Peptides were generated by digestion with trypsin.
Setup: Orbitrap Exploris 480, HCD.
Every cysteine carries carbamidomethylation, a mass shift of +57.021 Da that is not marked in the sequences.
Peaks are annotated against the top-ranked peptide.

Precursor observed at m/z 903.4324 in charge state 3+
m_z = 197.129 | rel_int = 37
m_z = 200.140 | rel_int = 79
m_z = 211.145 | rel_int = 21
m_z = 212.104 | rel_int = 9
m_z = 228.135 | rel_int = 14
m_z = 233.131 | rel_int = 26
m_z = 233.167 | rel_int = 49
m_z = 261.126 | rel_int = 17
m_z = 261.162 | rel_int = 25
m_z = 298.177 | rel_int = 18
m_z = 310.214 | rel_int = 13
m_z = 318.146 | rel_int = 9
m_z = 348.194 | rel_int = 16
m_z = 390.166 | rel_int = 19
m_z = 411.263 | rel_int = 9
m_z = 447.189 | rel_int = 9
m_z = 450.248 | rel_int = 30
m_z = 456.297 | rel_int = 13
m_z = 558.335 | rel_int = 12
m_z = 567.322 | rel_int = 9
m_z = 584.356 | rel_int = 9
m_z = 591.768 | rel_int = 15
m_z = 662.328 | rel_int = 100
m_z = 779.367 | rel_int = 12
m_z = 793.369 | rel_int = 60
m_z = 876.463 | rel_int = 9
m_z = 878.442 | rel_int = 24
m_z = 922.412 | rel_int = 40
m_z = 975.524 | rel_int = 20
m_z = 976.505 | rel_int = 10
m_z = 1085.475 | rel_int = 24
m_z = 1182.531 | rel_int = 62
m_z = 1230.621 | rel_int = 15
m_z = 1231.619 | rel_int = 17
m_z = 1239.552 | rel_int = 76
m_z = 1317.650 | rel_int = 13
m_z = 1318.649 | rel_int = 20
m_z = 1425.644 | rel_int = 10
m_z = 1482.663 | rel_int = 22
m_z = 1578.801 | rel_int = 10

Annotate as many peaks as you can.
450.248 (y3 +QFR), 662.328 (y5 +PD), 793.369 (y6 +M), 922.412 (y7 +E), 1085.475 (y8 +Y), 1182.531 (y9 +P), 591.768 (y9^2), 1239.552 (y10 +G), 1425.644 (y11 +W), 1482.663 (y12 +G), 261.162 (b2 +FI), 348.194 (b3 +S), 558.335 (b5 +PI), 233.167 (a2), 211.145 (int PI), 212.104 (int NP), 233.131 (int PY-CO), 261.126 (int PY), 298.177 (int ISP), 318.146 (int GPY), 390.166 (int PYE), 411.263 (int ISPI), 447.189 (int GPYE)

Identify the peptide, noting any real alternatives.
FISPIIQDNPTGWGPYEMPDQFR (high)

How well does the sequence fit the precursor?
The calculated m/z is 903.4320, so the error is +0.5 ppm.

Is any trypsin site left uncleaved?
Zero missed sites.